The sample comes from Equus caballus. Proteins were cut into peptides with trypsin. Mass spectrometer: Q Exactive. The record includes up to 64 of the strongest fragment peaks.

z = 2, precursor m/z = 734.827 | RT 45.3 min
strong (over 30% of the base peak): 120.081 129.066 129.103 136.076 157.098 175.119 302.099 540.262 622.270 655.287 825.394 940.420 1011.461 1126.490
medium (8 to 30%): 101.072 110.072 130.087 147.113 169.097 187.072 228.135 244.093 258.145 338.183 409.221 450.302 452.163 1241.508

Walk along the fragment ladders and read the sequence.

The 2+ precursor at m/z 734.827 corresponds to a neutral mass of 1467.639 Da.

Beginning at water plus a proton (19.018), read the y ions from the C-terminus:
y1 175.119: +156.101 = R
y2 338.183: +163.064 = Y
y3 409.221: +71.038 = A
y4 540.262: +131.041 = M
y5 655.287: +115.025 = D
y7 825.394: +170.107 = perhaps A + V, or G + L/I (order unknown)
y8 940.420: +115.026 = D
y9 1011.461: +71.041 = A
y10 1126.490: +115.029 = D
y11 1241.508: +115.018 = D
How far from the last y ion to MH+? 227.14 = perhaps A + R, or L/I + N, or Q + V (order unknown)

From the N-terminus, the b series, with one proton (1.007) as its origin:
b ion 157.098: +156.091 = perhaps R, or G + V (order unknown)
b ion 228.135: +71.037 = A

Putting the steps together: [156.091 Da]ADDAD[170.107 Da]DMAYR. This is not a full sequence.

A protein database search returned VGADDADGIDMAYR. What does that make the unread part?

The gap of 156.091 is VG, calculated 156.090.
The gap of 170.107 is GI, calculated 170.106.
The whole peptide comes to 1467.630 Da, against 1467.639 measured.

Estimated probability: 99%
Peak identities:
175.12 → y(1)
338.18 → y(2)
409.22 → y(3)
540.26 → y(4)
655.29 → y(5)
825.39 → y(7)
940.42 → y(8)
1011.46 → y(9)
1126.49 → y(10)
1241.51 → y(11)
157.10 → b(2)
228.14 → b(3)
129.10 → a(2)
101.07 → int. GA-CO
129.07 → int. GA
187.07 → int. AD
244.09 → int. GAD
302.10 → int. ADD
136.08 → imm Y